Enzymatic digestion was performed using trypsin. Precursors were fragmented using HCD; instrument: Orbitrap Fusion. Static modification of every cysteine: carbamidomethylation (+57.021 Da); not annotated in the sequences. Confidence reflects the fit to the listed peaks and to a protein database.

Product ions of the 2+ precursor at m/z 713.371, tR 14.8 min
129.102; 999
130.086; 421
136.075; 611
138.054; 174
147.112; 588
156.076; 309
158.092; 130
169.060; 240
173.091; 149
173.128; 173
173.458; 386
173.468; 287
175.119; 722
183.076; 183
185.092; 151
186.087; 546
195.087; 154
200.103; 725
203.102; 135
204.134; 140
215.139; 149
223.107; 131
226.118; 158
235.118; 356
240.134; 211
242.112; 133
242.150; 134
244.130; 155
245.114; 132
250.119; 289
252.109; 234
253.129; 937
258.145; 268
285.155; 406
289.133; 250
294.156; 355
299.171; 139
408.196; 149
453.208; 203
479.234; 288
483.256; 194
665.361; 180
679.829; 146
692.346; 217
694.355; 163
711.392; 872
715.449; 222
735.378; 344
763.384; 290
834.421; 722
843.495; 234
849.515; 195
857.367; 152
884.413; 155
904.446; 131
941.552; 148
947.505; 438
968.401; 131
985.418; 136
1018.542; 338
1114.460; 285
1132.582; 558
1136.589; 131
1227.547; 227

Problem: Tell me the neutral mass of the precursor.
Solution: M = (m/z − 1.00728) × 2 = 1424.727 Da.

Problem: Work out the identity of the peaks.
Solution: 175.119 y1 +R | 692.346 y6 | 763.384 y7 +A | 834.421 y8 +A | 947.505 y9 +I | 1018.542 y10 +A | 1132.582 y11 +N | 294.156 b3 +VGH | 408.196 b4 +N | 479.234 b5 +A | 158.092 y1-NH3 | 129.102 a2 | 200.103 int. AAG | 299.171 int. NAI

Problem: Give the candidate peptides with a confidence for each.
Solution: VGHNAIAAGFQGQR (99%)